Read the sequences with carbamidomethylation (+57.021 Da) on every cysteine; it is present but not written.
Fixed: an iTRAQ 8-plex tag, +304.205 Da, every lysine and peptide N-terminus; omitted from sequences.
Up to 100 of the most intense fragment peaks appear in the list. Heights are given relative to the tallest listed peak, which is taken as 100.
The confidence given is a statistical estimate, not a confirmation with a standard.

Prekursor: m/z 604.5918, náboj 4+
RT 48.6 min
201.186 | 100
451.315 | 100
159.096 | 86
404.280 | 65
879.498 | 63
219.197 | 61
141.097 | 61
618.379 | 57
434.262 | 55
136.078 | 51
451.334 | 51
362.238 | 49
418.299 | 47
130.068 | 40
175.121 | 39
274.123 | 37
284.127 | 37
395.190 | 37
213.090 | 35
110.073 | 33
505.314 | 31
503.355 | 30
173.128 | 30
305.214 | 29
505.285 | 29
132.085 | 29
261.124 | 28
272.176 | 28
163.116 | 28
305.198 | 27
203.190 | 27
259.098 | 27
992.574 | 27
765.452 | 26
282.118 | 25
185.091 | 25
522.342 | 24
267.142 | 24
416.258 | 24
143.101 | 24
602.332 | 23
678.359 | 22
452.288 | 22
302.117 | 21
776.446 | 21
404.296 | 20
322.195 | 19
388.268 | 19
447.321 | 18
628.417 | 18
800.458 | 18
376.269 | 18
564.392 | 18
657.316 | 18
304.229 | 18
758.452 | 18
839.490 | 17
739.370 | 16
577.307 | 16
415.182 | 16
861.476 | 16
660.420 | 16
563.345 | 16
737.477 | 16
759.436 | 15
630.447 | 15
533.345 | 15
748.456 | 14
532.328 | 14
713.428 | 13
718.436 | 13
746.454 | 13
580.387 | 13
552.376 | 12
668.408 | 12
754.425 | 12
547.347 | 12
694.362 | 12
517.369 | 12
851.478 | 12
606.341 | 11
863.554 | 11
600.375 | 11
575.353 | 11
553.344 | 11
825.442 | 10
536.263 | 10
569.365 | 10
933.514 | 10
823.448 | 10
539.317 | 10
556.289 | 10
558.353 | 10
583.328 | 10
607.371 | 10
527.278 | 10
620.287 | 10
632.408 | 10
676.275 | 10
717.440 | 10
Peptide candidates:
1. VVN(deam)FNIIWSSSPDSLK [0.99]
Chemical formula: C97[13C]14H175N25[15N]2O32
Intensity explained: 19%
Bond coverage: 8 of 15
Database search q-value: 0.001
Observed mass: 2414.338 Da
Order not fixed by the main ion series: I7-S14
Interpreted peaks: 305.214 (tag ion) | 404.280 (b1) | 451.315 (y1) | 503.355 (b2) | 564.392 (y2) | 600.375 (b3-H2O) | 618.379 (b3) | 748.456 (y4-H2O) | 765.452 (b4) | 861.476 (b5-H2O) | 879.498 (b5) | 933.514 (y6-NH3) | 992.574 (b6)

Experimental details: The sample comes from Arachis hypogaea. Experimental condition: run type: fraction series; material: shell; extract: high-pH reversed-phase peptide fraction; itraq channels: mixed treatment conditions. The proteins were cleaved with trypsin. Instrument | TripleTOF 5600.